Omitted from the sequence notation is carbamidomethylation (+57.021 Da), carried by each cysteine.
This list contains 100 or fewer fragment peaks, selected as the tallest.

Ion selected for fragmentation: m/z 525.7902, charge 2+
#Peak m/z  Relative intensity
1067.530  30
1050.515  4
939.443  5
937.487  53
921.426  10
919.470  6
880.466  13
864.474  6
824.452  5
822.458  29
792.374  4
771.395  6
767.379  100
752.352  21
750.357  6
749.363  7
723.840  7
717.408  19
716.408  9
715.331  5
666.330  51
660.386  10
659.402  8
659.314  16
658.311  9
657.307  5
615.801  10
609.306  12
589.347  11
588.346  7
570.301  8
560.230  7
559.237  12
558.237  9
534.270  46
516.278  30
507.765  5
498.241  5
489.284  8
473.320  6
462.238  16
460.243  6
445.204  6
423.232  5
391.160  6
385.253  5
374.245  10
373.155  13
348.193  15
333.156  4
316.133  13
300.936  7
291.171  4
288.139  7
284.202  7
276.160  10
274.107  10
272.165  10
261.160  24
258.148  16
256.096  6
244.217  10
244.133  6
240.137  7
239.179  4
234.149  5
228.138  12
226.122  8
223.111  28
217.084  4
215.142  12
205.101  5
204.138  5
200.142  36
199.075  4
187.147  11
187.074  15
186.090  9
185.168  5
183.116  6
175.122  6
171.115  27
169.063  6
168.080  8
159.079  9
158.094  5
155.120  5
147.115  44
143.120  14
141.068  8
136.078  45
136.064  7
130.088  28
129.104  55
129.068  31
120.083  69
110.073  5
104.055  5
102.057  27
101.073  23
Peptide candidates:
#1 IGITGFNGSGK [0.99]
Precursor error: +14.5 ppm
Intensity explained: 41%
Backbone bonds with an ion: 10 of 10
Observed mass: 1049.566 Da
Order taken from the database: none
Peaks accounted for: 147.12: y1 +K, 204.14: y2 +G, 291.17: y3 +S, 348.19: y4 +G, 462.24: y5 +N, 609.31: y6 +F, 666.33: y7 +G, 767.38: y8 +T, 880.47: y9 +I, 937.49: y10 +G, 171.12: b2 +IG, 284.20: b3 +I, 385.25: b4 +T, 589.35: b6 +GF, 129.10: y1-H2O, 130.09: y1-NH3, 223.11: y5-NH3²⁺, 749.36: y8-H2O, 750.36: y8-NH3, 919.47: y10-H2O, 460.24: y10-H2O²⁺, 143.12: a2, 272.17: int(GIT), 120.08: immonium F

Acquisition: Recorded for this sample: material: bacterial cells; medium: meat simulation medium; time: exponential growth phase. Proteolysis: trypsin. Spectra were acquired by HCD fragmentation; the instrument was Q Exactive HF-X.